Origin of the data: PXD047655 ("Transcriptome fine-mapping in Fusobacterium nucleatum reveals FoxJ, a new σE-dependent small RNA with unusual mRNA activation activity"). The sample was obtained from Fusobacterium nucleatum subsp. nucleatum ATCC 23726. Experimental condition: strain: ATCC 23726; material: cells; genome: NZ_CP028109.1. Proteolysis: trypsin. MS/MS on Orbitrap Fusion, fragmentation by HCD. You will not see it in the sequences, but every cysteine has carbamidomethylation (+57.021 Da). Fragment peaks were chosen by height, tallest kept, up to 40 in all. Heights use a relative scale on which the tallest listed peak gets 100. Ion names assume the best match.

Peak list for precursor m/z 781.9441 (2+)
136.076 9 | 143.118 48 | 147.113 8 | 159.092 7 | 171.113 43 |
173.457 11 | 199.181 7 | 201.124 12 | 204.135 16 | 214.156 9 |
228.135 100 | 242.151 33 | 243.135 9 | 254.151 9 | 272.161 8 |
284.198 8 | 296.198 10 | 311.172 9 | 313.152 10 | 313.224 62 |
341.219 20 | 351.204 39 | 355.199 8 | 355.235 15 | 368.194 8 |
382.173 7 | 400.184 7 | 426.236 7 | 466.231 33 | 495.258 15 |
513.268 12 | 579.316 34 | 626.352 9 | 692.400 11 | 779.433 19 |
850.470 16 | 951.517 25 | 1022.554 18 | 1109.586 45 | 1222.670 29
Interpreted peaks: 143.118 a2+; 147.113 y1+; 171.113 b2+; 201.124 internal-LS; 204.135 y2+; 228.135 b3+; 242.151 internal-AGI; 254.151 internal-LSA-H2O; 272.161 internal-LSA; 284.198 internal-GIL; 313.224 a4+; 341.219 b4+; 351.204 y3+; 355.235 internal-AGIL; 466.231 y4+; 579.316 y5+; 692.400 y6+; 779.433 y7+; 850.470 y8+; 951.517 y9+; 1022.554 y10+; 1109.586 y11+; 1222.670 y12+
Peptide call: VAGILSATASILDFGK (firm, 99%)
Modified residues: none | Molecular formula: C71H119N17O22 | Error: +1.3 ppm | Explained intensity: 81% | Backbone bonds with an ion: 14 of 15 | Protein: ABC transporter, ATP-binding protein (rbsA, D5RDK3) | Organism: Fusobacterium nucleatum | Precursor neutral mass: 1561.874 Da